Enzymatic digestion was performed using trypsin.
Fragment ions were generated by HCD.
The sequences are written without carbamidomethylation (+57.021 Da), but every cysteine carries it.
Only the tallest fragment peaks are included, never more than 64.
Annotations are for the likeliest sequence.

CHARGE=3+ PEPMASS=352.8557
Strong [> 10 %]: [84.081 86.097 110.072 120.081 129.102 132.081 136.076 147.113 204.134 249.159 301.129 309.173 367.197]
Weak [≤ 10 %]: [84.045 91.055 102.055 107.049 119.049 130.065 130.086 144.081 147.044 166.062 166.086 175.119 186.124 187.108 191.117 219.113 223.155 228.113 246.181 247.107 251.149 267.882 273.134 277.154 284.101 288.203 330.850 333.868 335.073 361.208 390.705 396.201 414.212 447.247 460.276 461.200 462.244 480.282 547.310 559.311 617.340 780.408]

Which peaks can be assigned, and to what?
147.113 is y1 | 204.134 is y2 | 367.197 is y3 | 480.282 is y4 | 617.340 is y5 | 309.173 is y5(2+) | 780.408 is y6 | 390.705 is y6(2+) | 447.247 is y7(2+) | 277.154 is b2 | 129.102 is y1-H2O | 130.086 is y1-NH3 | 186.124 is y2-H2O | 187.108 is y2-NH3 | 249.159 is a2 | 223.155 is internal-HL-CO | 251.149 is internal-HL | 273.134 is internal-YH-CO | 301.129 is internal-YH | 414.212 is internal-LYH | 84.081 is imm(K-NH3) | 86.097 is imm(L/I) | 110.072 is imm(H) | 136.076 is imm(Y)

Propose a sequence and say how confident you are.
YLYHLYGK - almost certain, 99%